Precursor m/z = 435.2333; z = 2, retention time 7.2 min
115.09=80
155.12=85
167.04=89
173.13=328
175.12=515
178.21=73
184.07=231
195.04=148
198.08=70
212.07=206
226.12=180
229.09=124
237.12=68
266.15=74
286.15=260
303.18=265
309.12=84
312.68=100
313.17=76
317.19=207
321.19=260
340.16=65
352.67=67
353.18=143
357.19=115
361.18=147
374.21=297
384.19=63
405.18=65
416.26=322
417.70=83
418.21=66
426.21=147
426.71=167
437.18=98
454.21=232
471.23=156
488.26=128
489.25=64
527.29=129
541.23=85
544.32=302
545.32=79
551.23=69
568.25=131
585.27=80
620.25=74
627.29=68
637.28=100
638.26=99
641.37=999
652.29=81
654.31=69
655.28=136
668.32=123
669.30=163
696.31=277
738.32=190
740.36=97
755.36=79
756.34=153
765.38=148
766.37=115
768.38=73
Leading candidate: NNPQVAAR
Confidence: high
Modified residues: none | Elemental formula: C35H60N14O12 | Calculated monoisotopic mass: 868.4515 Da | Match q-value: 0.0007 | Protein match: Uncharacterized protein (I4F81_002967, A0ACC3BR16) | Residues: 933-940 | Neutral mass: 868.452 Da | Residues the ladder does not order: none
Peak assignments:
115.09=80 <?>
155.12=85 <?>
167.04=89 <?>
173.13=328 <?>
175.12=515 <y(1)>
178.21=73 <?>
184.07=231 <?>
195.04=148 <?>
198.08=70 <?>
212.07=206 <b(2)-17>
226.12=180 <?>
229.09=124 <b(2)>
237.12=68 <?>
266.15=74 <?>
286.15=260 <?>
303.18=265 <?>
309.12=84 <b(3)-17>
312.68=100 <y(6)-17^2+>
313.17=76 <?>
317.19=207 <y(3)>
321.19=260 <y(6)^2+>
340.16=65 <?>
352.67=67 <?>
353.18=143 <?>
357.19=115 <?>
361.18=147 <?>
374.21=297 <?>
384.19=63 <?>
405.18=65 <?>
416.26=322 <y(4)>
417.70=83 <?>
418.21=66 <?>
426.21=147 <a(4)>
426.71=167 <?>
437.18=98 <b(4)-17>
454.21=232 <b(4)>
471.23=156 <?>
488.26=128 <?>
489.25=64 <?>
527.29=129 <y(5)-17>
541.23=85 <?>
544.32=302 <y(5)>
545.32=79 <?>
551.23=69 <?>
568.25=131 <?>
585.27=80 <?>
620.25=74 <?>
627.29=68 <?>
637.28=100 <?>
638.26=99 <?>
641.37=999 <y(6)>
652.29=81 <?>
654.31=69 <?>
655.28=136 <?>
668.32=123 <?>
669.30=163 <?>
696.31=277 <?>
738.32=190 <?>
740.36=97 <?>
755.36=79 <?>
756.34=153 <?>
765.38=148 <?>
766.37=115 <?>
768.38=73 <?>

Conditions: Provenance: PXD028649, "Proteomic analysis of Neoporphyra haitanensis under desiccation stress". The sample was obtained from Pyropia haitanensis. Conditions of this sample: material: thalli; treatment: desiccation to 5% relative water content. Digestion of the proteins employed trypsin. Tandem mass spectra were obtained on Orbitrap Fusion Lumos by means of HCD fragmentation.